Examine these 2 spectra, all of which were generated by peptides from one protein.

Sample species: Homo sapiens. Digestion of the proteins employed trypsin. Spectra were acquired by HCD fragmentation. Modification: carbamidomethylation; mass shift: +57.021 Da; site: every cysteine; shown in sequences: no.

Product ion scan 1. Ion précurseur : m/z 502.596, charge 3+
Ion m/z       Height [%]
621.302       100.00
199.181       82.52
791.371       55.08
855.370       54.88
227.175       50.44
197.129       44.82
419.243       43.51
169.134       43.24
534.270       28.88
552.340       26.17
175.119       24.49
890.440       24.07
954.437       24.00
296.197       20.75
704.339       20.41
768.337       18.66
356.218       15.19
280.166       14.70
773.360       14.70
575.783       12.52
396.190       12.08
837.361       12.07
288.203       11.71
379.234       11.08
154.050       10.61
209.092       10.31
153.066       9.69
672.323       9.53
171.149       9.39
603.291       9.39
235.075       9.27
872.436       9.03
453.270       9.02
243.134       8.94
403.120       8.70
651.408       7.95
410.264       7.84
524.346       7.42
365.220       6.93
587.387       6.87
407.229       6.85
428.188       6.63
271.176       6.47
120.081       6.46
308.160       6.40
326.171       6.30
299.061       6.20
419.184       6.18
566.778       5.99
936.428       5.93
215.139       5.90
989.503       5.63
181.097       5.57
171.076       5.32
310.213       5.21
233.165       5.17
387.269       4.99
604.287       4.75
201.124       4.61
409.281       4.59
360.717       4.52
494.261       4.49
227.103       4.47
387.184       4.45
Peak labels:
m/z 175.119: y1 +R
m/z 288.203: y2 +L
m/z 419.243: y3 +M
m/z 534.270: y4 +D
m/z 621.302: y5 +S
m/z 768.337: y6 +M[Oxidation]
m/z 855.370: y7 +S
m/z 428.188: y7 2+
m/z 954.437: y8 +V
m/z 575.783: y10 2+ +PV
m/z 227.175: b2 +LL
m/z 356.218: b3 +E
m/z 453.270: b4 +P
m/z 552.340: b5 +V
m/z 651.408: b6 +V
m/z 271.176: y2-NH3
m/z 603.291: y5-H2O
m/z 704.339: y6-CH4SO
m/z 791.371: y7-CH4SO
m/z 837.361: y7-H2O
m/z 396.190: y7-CH4SO 2+
m/z 419.184: y7-H2O 2+
m/z 890.440: y8-CH4SO
m/z 936.428: y8-H2O
m/z 989.503: y9-CH4SO
m/z 566.778: y10-H2O 2+
m/z 199.181: a2
m/z 524.346: a5
m/z 169.134: internal-PV-CO
m/z 197.129: internal-PV
m/z 209.092: internal-EP-H2O
m/z 215.139: internal-LE-CO
m/z 227.103: internal-EP
m/z 235.075: internal-SM[Oxidation]
m/z 243.134: internal-LE
m/z 296.197: internal-PVV
m/z 308.160: internal-EPV-H2O
m/z 326.171: internal-EPV
First choice: LLEPVVSM[Oxidation]SDMLR - very high

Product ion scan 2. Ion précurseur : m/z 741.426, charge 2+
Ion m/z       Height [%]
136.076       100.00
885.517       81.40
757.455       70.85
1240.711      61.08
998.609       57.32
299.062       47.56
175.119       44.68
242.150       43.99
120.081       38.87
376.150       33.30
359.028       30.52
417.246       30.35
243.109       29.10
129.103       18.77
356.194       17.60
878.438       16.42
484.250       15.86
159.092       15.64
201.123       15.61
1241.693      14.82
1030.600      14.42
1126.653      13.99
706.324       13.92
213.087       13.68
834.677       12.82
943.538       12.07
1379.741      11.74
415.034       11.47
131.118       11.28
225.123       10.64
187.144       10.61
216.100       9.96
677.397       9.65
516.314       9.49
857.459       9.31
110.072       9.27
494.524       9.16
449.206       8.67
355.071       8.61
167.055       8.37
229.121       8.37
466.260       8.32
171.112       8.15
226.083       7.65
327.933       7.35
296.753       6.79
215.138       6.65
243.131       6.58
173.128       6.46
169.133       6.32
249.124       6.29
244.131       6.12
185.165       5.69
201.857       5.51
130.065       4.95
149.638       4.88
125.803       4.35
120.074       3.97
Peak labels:
m/z 175.119: y1 +R
m/z 417.246: y3 +IE
m/z 516.314: y4 +V
m/z 757.455: y7 +GAI
m/z 885.517: y8 +Q
m/z 998.609: y9 +L
m/z 1126.653: y10 +Q
m/z 1240.711: y11 +N
m/z 242.150: b2 +LQ
m/z 356.194: b3 +N
m/z 484.250: b4 +Q
m/z 225.123: b2-NH3
m/z 243.109: internal-QN
First choice: LQNQLQGAIVIER - very high

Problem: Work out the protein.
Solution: Vacuolar protein sorting-associated protein 4B (VPS4B, O75351).

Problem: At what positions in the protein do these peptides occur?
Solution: LQNQLQGAIVIER (116-128), LLEPVVSMSDMLR (404-416).

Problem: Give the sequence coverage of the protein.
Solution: 26/444 residues (6%).